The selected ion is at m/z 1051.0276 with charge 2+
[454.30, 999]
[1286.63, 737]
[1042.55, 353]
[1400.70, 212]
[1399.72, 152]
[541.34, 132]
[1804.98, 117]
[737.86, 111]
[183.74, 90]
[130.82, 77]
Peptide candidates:
1. LSLDC(cam)LIDETGQSQSPPIK (confidence 0.90)
Modified residues: carbamidomethylation on C5
Mass error: -0.1 ppm
Explained intensity: 80%
Bonds covered: 5 of 18
Source protein: Ubiquitin-like protein 4A (LOC113502275, A0A7E5WFU9)
Observed mass: 2100.041 Da
Ion assignments:
[454.30, 999] y4
[1286.63, 737] y12
[1042.55, 353] y10
[1400.70, 212] unknown
[1399.72, 152] y13
[541.34, 132] y5
[1804.98, 117] unknown
[737.86, 111] unknown
[183.74, 90] unknown
[130.82, 77] unknown

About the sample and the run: Species in the dataset: Spodoptera frugiperda and Trichoplusia ni. Sample conditions: strain: High Five; material: cells; extract: tryptic peptides, high pH reversed-phase prefractionated; method: MaxQuant Andromeda peak list, HCD FTMS. Digest: trypsin. The software merged each recognised isotope cluster into one peak at charge 1.